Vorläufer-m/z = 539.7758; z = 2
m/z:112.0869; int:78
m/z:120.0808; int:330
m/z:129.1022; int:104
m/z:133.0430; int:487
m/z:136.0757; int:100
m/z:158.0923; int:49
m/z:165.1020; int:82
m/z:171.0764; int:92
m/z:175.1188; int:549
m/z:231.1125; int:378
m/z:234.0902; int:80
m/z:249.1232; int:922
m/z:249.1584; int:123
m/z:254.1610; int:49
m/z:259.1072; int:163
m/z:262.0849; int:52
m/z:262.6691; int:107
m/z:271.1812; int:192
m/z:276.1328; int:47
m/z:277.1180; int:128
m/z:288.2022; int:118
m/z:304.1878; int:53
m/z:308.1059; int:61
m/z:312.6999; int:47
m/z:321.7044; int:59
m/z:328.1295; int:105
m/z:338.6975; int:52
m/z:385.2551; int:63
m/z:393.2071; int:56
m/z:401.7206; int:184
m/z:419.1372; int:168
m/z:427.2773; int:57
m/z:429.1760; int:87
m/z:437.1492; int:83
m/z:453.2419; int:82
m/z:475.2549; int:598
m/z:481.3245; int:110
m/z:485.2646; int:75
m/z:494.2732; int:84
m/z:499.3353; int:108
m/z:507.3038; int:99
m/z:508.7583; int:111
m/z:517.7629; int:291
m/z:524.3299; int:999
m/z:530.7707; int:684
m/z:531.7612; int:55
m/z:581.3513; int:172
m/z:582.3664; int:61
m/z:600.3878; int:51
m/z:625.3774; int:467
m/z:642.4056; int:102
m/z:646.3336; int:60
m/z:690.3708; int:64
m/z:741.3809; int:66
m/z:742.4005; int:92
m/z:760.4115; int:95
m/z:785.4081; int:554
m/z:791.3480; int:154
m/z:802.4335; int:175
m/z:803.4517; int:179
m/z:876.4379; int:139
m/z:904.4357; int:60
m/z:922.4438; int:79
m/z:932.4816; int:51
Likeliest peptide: EFC[Carbamidomethyl]TPRIR
ID confidence: secure, 99%
Chemical formula: C46H75N15O13S | Calculated monoisotopic mass: 1077.5389 Da | Error: -1.8 ppm | Matched intensity: 71% | Backbone bonds with an ion: 6 of 7 | Precursor neutral mass: 1077.537 Da
Explained peaks: immonium R-NH3 at 112.09, immonium F at 120.08, immonium C(cam) at 133.04, y1-NH3 at 158.09, y1 at 175.12, C[Carbamidomethyl]T-CO internal at 234.09, a2 at 249.12, PR internal at 254.16, b2-H2O at 259.11, C[Carbamidomethyl]T internal at 262.08, y4-NH3²⁺ at 262.67, y4²⁺ at 271.18, b2 at 277.12, y2 at 288.20, FC[Carbamidomethyl] internal at 308.11, y5-H2O²⁺ at 312.70, y5²⁺ at 321.70, y6-NH3²⁺ at 393.21, y6²⁺ at 401.72, b3-H2O at 419.14, y3-NH3 at 427.28, b3 at 437.15, y7²⁺ at 475.25, y4-NH3 at 524.33, p-H2O²⁺ at 530.77, y5-NH3 at 625.38, y5 at 642.41, y6-NH3 at 785.41, b6 at 791.35, y6 at 802.43, a7 at 876.44, b7 at 904.44, y7-NH3 at 932.48

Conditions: Sample details: run type: standard. The spectra were recorded with HCD fragmentation. The sample consists of synthetic peptides.